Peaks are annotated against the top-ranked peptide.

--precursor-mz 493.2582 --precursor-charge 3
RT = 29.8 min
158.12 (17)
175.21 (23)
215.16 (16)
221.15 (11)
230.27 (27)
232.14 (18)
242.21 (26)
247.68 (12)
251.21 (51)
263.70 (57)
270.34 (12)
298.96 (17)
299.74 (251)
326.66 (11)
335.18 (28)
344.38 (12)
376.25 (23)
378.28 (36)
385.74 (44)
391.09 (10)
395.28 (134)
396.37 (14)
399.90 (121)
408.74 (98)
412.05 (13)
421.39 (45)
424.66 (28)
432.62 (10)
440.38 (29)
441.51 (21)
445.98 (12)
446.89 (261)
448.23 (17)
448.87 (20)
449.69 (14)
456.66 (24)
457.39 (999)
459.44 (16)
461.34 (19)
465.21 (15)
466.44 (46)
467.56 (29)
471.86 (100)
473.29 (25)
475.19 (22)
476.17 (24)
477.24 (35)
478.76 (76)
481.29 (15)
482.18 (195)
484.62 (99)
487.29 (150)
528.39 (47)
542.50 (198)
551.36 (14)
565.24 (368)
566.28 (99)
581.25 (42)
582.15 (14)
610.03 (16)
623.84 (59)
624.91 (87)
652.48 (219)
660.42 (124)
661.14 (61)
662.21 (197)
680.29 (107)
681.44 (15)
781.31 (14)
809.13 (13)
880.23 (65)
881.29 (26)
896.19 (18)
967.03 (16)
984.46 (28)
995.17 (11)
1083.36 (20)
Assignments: 175.21 = y1 | 395.28 = y3 | 565.24 = y5 | 680.29 = y6 | 880.23 = y8 | 242.21 = b2^2 | 299.74 = b3^2 | 335.18 = b4^2 | 399.90 = b5^2 | 457.39 = b6^2 | 984.46 = b7 | 1083.36 = b8 | 542.50 = b8^2 | 623.84 = b9^2 | 652.48 = b10^2 | 476.17 = y4-H2O | 477.24 = y4-NH3 | 662.21 = y6-H2O | 581.25 = b3-NH3 | 487.29 = precursor-H2O^3 | 396.37 = y3 M+1 | 566.28 = y5 M+1 | 582.15 = b3-NH3 M+1 | 681.44 = y6 M+1 | 881.29 = y8 M+1
Best candidate: (+229.16)-PRDAEDAVYGR, almost certain
Modified residues: a TMT 6/10/11-plex tag on the N-terminus
Mass error: +0.3 ppm
Matched intensity: 61%
Cleavages seen: 9 of 10
From protein: Serine/arginine-rich splicing factor 1 (SRSF1, Q07955)
Location: 64-74
Protein's organism: Homo sapiens
Order not fixed by the main ion series: P1-R2

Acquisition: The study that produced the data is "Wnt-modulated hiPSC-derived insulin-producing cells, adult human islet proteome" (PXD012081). Source species: Homo sapiens. Proteins were proteolysed with trypsin. Spectra were acquired by CID fragmentation; the instrument was Orbitrap Fusion. Fragment m/z values are accurate only to about 0.5.